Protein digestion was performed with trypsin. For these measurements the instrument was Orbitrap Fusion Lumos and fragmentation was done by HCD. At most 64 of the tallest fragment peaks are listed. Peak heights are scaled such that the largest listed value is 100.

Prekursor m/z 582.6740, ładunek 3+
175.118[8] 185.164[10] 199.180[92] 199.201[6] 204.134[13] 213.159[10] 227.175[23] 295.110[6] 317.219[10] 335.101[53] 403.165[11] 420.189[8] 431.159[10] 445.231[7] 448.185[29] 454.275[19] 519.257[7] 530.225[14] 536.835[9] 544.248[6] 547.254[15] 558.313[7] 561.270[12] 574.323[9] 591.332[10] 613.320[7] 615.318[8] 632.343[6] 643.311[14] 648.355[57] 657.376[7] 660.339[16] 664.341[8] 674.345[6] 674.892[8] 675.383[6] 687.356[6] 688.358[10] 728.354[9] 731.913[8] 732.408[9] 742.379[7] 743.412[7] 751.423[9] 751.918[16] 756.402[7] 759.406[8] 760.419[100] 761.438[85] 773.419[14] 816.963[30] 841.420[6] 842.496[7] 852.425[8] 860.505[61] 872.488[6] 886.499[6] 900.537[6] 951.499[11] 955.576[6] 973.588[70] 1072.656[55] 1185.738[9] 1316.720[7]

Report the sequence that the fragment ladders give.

Charge 3+ and m/z 582.6740 put the neutral mass of the precursor at 1745.000 Da.

y-ion series, C-terminus onward, starting at 19.018 (water plus a proton):
y2 204.134: +185.116 = possibly G + K (order not shown)
y3 317.219: +113.085 = L/I
y4 454.275: +137.056 = H
y5 591.332: +137.057 = H
y6 648.355: +57.023 = G
y7 761.438: +113.083 = L/I
y8 860.505: +99.067 = V
y9 973.588: +113.083 = L/I
y10 1072.656: +99.068 = V
y11 1185.738: +113.082 = L/I
Gap between the last y ion and the whole peptide (MH+): 560.27 = residues left unassigned

b ladder as read from the N-terminus, with a proton (1.007) as the base:
b2 227.175: +226.168 = tentatively L/I + L/I
b 561.270: +334.095 = residues left unassigned
b 674.345: +113.075 = L/I
b 773.419: +99.074 = V
b 886.499: +113.080 = L/I

Partial sequence: {226.168}{334.095}LVLVLGHHL{185.116}. Read L as L or I.

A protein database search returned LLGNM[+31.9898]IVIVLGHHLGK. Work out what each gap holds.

226.168: LL, 226.168 by calculation
334.095: GNM[+31.9898], 334.095 by calculation
185.116: GK, 185.116 by calculation
Its calculated mass is 1745.002 Da, and the precursor gives 1745.000.

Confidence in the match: 90%
Assigned peaks: y14++ at 760.419, a2 at 199.180, y7 at 761.438, y9 at 973.588, y8 at 860.505, y6 at 648.355, y10 at 1072.656, int(GNM[+31.9898]) at 335.101, y15++ at 816.963, int(LGNM[+31.9898]) at 448.185, b2 at 227.175, y4 at 454.275, b7 at 773.419, y2 at 204.134, b5 at 561.270, int(IV) at 213.159, y5 at 591.332, int(IV-CO) at 185.164, y3 at 317.219, y11 at 1185.738, y10++ at 536.835, y12++ at 674.892, y13++ at 731.913, int(LGHH) at 445.231, b7-NH3 at 756.402, b5-NH3 at 544.248, b6 at 674.345, b8 at 886.499